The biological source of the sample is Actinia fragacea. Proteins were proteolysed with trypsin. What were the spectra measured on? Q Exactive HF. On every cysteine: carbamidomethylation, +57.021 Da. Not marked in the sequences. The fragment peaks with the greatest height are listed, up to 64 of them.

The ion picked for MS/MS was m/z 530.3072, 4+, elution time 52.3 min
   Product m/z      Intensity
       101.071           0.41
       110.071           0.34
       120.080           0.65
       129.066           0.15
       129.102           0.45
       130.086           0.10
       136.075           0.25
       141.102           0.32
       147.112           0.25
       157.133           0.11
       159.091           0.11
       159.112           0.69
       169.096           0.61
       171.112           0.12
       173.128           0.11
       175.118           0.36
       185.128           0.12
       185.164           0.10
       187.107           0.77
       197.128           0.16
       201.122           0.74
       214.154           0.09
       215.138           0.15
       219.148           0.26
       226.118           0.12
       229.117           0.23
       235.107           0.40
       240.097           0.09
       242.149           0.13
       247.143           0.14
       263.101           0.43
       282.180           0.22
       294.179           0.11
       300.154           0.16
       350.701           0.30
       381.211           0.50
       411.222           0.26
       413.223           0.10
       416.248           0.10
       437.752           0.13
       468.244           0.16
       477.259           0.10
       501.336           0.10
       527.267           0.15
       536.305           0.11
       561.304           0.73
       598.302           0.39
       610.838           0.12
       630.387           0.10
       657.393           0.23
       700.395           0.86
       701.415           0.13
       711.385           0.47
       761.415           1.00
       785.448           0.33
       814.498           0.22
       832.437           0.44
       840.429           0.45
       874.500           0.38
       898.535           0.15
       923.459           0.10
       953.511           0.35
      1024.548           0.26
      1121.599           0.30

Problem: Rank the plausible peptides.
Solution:
1. KISSIQQIVPALELANTHR (prob. 99%)

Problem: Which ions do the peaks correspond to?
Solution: 101.07 imm Q, 110.07 imm H, 175.12 y1, 282.18 PAL internal, 411.22 PALE internal, 413.22 y3, 416.25 b4, 477.26 y8++, 527.27 y4, 561.30 y10++, 598.30 y5, 610.84 y11++, 657.39 b6, 711.39 y6, 785.45 b7, 840.43 y7, 898.54 b8, 953.51 y8, 1024.55 y9, 1121.60 y10